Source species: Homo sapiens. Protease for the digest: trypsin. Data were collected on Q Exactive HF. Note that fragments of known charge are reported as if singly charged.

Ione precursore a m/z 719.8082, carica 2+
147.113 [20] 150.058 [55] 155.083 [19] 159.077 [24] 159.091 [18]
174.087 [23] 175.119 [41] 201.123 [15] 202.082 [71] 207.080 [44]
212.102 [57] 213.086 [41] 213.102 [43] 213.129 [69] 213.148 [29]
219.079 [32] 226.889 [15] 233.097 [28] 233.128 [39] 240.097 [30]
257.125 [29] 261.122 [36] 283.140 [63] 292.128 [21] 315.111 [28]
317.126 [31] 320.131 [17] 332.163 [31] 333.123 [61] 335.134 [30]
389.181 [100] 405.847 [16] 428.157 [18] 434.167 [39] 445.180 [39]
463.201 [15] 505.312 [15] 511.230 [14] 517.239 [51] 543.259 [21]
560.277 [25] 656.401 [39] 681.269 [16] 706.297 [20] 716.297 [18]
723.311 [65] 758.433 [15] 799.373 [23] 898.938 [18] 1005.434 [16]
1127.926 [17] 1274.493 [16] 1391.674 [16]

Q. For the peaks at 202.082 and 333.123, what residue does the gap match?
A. The step is 131.041; methionine (M) has residue mass 131.040 and matches it.

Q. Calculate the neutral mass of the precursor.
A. 1437.602 Da, calculated as (m/z − 1.00728) × 2.

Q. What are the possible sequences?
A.
* NSMTPNAPYQQGM (0.99)

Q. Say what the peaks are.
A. 150.058 = y1, 207.080 = y2, 335.134 = y3, 463.201 = y4, 723.311 = y6, 1005.434 = y9, 202.082 = b2, 333.123 = b3, 434.167 = b4, 716.297 = b7, 317.126 = y3-H2O, 706.297 = y6-NH3, 315.111 = b3-H2O, 174.087 = a2, 283.140 = PNA internal, 389.181 = PYQ internal, 517.239 = PYQQ internal

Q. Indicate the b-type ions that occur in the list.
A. b2, b3, b4 and b7.